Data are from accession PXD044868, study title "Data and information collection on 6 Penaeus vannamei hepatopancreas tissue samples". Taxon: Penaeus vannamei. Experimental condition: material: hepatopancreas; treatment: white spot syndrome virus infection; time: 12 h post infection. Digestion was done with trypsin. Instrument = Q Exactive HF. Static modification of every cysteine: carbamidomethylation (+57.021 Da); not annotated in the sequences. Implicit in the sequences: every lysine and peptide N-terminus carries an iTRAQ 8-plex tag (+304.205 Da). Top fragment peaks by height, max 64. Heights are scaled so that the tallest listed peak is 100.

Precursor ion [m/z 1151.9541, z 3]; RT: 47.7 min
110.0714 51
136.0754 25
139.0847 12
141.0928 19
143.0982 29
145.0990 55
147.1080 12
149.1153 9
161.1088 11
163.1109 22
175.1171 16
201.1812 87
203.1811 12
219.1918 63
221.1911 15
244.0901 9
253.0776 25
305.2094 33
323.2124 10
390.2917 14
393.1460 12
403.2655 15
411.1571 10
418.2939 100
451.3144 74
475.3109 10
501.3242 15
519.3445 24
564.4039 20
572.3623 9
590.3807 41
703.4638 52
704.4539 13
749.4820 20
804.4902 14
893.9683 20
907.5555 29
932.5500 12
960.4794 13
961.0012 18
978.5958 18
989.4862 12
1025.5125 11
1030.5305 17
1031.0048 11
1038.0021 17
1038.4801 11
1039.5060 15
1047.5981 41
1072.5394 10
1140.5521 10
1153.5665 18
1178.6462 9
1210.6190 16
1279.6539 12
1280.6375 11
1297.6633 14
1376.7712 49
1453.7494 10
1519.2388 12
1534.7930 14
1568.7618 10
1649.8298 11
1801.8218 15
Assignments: b1 (418.29), y1 (451.31), b4 (703.46), H immonium (110.07), y11 (1376.77), b7 (1047.60), b3 (590.38), y6 (907.56), Y immonium (136.08), b2 (519.34), y15++ (893.97), y2 (564.40), y4 (749.48), y7 (978.60), b17-H2O++ (1030.53), b2-H2O (501.32), y9 (1178.65), b3-H2O (572.36)
Suggested sequence: LTALTQDYSLTGVHDGTPTEAAGTGQLK (highly likely)
Mods: only the fixed ones | Formula: C136[13C]14H245N39[15N]2O51 | Calculated monoisotopic mass: 3452.8249 Da | Matched intensity: 43% | Source protein: Uncharacterized protein (C7M84_000019, A0A423TXQ1) | Organism: Penaeus vannamei | Residues whose order the peaks leave open: T5-D7, Y8-V13, H14-T17, P18-T19, E20-A21, G23-T24, G25-Q26